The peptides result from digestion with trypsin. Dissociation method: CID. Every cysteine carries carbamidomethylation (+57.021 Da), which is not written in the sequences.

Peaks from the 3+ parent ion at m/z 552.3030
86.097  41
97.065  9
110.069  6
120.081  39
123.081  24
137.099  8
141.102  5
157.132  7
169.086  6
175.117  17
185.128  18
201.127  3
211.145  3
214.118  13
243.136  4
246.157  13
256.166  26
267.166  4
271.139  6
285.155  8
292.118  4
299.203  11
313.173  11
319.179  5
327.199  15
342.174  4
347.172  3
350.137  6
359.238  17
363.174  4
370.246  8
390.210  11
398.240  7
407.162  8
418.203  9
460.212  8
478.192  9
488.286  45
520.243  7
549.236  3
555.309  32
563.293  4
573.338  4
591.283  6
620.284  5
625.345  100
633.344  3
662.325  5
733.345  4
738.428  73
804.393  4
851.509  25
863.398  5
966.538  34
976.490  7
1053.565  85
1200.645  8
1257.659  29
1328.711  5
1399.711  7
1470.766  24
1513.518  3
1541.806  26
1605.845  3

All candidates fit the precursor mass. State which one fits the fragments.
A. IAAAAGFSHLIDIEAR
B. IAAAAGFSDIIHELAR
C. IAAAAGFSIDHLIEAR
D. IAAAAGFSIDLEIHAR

The peptide is IAAAAGFSDIIHELAR (B).

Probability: 0.99
Peak labels:
  175.117 y1 +R
  246.157 y2 +A
  359.238 y3 +L
  488.286 y4 +E
  625.345 y5 +H
  313.173 y5²⁺
  738.428 y6 +I
  851.509 y7 +I
  966.538 y8 +D
  1053.565 y9 +S
  1200.645 y10 +F
  1257.659 y11 +G
  1328.711 y12 +A
  1399.711 y13 +A
  1470.766 y14 +A
  1541.806 y15 +A
  185.128 b2 +IA
  256.166 b3 +A
  327.199 b4 +A
  398.240 b5 +A
  804.393 b9
  157.132 a2
  370.246 a5
  214.118 internal-AAA
  243.136 internal-EL
  271.139 internal-AAAG
  285.155 internal-AAAA
  347.172 internal-AAGF
  350.137 internal-FSD
  86.097 Imm-L/I
  110.069 Imm-H
  120.081 Imm-F